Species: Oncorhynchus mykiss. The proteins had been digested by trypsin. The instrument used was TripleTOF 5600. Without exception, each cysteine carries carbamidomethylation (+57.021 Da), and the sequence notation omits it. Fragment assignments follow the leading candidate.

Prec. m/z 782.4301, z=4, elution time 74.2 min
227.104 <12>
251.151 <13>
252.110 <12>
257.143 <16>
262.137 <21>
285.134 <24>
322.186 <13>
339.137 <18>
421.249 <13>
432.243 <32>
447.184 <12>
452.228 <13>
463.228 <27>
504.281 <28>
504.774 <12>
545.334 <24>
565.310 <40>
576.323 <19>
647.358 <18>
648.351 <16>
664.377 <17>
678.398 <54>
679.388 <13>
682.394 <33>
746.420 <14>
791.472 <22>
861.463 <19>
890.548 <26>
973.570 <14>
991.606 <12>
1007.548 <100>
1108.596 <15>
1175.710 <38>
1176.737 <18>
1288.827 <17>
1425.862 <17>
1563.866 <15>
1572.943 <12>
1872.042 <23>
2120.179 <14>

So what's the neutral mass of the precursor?
3125.691 Da [(m/z − 1.00728) × 4].

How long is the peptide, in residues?
Residues: 28.

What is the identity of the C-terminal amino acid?
K = lysine.

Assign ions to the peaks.
y2 +DK 262.137, y4 +AV 432.243, y5 +I 545.334, y6 +H 682.394, y9 +PEV 1007.548, y9++ 504.281, y10 +T 1108.596, b5 565.310, b6 +I 678.398, b7 +L 791.472, b8 +V 890.548, b9 +T 991.606, b11 +LA 1175.710, b13 +IH 1425.862, b14 +F 1572.943, b17 +PSD 1872.042, b19 +FT 2120.179, b23+++ 861.463, y6-H2O 664.377, b9-H2O 973.570, p++ 1563.866, internal PE 227.104, internal IH 251.151, internal HN 252.110, internal HF 285.134, internal AIH 322.186, internal LSHN 452.228, internal PEVH 463.228

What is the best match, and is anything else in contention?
{"ILSHNILVTLAIHFPSDFTPEVHIAVDK": 0.99}